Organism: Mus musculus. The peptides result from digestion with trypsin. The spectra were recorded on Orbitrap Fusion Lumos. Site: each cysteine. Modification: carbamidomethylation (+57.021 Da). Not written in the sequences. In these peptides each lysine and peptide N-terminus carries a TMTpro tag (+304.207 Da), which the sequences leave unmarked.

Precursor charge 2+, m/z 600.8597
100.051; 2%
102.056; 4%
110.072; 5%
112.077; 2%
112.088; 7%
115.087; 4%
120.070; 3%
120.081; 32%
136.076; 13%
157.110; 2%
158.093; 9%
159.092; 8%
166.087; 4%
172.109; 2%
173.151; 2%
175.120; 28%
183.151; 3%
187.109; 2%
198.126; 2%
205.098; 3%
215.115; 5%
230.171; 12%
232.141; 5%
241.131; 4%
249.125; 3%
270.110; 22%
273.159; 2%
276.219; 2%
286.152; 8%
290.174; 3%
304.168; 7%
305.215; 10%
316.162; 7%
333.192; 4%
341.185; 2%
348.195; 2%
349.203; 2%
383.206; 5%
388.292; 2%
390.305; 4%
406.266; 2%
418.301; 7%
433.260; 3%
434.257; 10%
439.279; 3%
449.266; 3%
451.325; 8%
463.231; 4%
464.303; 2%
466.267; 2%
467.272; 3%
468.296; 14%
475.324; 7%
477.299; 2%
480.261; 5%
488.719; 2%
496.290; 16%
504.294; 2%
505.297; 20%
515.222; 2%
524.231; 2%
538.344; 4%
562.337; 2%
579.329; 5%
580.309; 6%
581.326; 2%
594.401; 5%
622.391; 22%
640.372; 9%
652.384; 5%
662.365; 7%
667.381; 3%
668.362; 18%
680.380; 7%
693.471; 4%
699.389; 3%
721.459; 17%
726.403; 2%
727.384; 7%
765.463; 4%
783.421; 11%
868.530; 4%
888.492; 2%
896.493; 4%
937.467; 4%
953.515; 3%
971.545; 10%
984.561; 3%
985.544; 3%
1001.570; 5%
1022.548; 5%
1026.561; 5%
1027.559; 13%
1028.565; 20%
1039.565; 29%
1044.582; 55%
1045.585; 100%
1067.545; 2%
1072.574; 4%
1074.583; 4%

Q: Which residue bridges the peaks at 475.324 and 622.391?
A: The gap equals 147.067 and corresponds to phenylalanine (F), which has a residue mass of 147.068.

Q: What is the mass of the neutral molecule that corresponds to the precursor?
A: From (m/z − 1.00728) × 2 we get 1199.705 Da.

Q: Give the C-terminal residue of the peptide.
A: Residue: arginine (R).

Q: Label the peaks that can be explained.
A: y1 at 175.12; y2 at 232.14; y3 at 333.19; y4 at 480.26; y5 at 579.33; y6 at 726.40; y7 at 783.42; b1 at 418.30; b2 at 475.32; b3 at 622.39; b4 at 721.46; b5 at 868.53; y1-H2O at 157.11; y1-NH3 at 158.09; y2-NH3 at 215.12; y3-NH3 at 316.16; y4-NH3 at 463.23; y7-H2O++ at 383.21; a1 at 390.31; a3 at 594.40; a4 at 693.47; internal-GFV at 304.17; internal-VFT at 348.20; immonium R-NH3 at 112.09; immonium F at 120.08; cleaved tag at 305.22

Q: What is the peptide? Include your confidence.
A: LGFVFTGR
Confidence: 0.99

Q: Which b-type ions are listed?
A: b1, b2, b3, b4 and b5.

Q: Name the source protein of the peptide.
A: Phospholipid-transporting ATPase IB (Atp8a2, P98200), residues 498 to 505.

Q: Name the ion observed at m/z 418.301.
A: The identity of the m/z 418.301 peak is b1: the first residue (L), charge 1+.

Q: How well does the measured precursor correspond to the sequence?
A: The expected m/z is 600.8566, making the error +5.1 ppm.